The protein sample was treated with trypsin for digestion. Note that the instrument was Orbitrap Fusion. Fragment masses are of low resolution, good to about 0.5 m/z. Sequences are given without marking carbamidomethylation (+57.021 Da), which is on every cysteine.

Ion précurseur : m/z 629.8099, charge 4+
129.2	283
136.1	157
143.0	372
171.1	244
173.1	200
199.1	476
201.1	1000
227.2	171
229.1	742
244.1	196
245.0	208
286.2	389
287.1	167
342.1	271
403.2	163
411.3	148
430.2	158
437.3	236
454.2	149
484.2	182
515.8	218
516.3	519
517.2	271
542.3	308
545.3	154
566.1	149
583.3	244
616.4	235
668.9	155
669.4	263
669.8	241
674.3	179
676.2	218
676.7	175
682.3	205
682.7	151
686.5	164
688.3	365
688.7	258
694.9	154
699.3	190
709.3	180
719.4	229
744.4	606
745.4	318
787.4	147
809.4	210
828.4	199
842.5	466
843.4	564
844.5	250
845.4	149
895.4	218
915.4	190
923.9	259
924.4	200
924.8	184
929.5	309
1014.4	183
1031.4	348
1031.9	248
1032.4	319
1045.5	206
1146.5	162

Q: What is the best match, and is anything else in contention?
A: DLLIGGTGGDNDKDDTGKDLLNGGR
Match confidence: 99%
Lower-ranked matches: none

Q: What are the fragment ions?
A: a2 at 201.1, b2 at 229.1, y7 at 744.4, y5 at 516.3, y21+++ at 688.3, y21++ at 1031.4, y7 13C at 745.4, y9 at 929.5, b3 at 342.1, y18++ at 923.9, b4-H2O at 437.3, y10++ at 515.8, y17++ at 895.4, y15++ at 809.4, y4 at 403.2, y13++ at 694.9